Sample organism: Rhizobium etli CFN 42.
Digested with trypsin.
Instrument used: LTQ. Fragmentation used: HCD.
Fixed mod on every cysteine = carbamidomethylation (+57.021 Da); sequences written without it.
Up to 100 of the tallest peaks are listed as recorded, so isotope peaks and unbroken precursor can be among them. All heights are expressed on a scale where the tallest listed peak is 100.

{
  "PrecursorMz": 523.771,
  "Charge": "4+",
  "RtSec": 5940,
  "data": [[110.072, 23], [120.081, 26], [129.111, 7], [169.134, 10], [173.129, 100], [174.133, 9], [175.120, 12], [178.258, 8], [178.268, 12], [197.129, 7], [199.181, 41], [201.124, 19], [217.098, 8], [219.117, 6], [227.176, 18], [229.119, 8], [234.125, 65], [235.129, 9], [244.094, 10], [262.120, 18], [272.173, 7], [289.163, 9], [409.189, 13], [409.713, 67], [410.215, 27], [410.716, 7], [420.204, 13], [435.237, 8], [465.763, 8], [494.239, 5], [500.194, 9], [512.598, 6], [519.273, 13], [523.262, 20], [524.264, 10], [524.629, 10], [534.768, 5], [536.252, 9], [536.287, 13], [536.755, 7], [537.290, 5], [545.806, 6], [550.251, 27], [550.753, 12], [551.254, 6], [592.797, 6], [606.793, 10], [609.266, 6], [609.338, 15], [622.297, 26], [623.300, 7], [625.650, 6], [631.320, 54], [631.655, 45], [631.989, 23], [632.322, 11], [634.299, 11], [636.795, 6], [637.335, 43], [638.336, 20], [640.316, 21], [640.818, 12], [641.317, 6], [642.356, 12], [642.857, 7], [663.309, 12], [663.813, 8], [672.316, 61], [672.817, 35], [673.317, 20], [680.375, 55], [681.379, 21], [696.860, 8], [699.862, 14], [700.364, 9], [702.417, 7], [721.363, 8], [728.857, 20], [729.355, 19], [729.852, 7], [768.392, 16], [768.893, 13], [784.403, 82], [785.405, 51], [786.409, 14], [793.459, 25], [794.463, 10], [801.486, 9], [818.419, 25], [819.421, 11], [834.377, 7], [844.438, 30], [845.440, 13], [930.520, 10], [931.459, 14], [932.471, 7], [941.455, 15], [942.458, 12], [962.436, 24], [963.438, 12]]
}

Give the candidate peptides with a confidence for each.
SIGADLHDGPAQHIAYASLR
Estimated probability: 99%

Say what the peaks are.
m/z 175.120: y1
m/z 609.338: y5
m/z 680.375: y6
m/z 793.459: y7
m/z 930.520: y8
m/z 465.763: y8^2+
m/z 642.356: y12^2+
m/z 699.862: y13^2+
m/z 768.392: y14^2+
m/z 512.598: y14^3+
m/z 631.320: y18^3+
m/z 201.124: b2
m/z 173.129: a2
m/z 519.273: parent-18^4+
m/z 244.094: internal GAD
m/z 110.072: Imm-H
m/z 174.133: a2 M+1
m/z 631.655: y18^3+ M+1
m/z 631.989: y18^3+ M+2
m/z 632.322: y18^3+ M+3
m/z 642.857: y12^2+ M+1
m/z 681.379: y6 M+1
m/z 700.364: y13^2+ M+1
m/z 768.893: y14^2+ M+1
m/z 794.463: y7 M+1
Looks chimeric with: NFFTTYPR, charge 2, m/z 523.26; its peaks: b2 262.120, y2 272.173, b3 409.189, y3 435.237, y4 536.287, y5 637.335, y6 784.403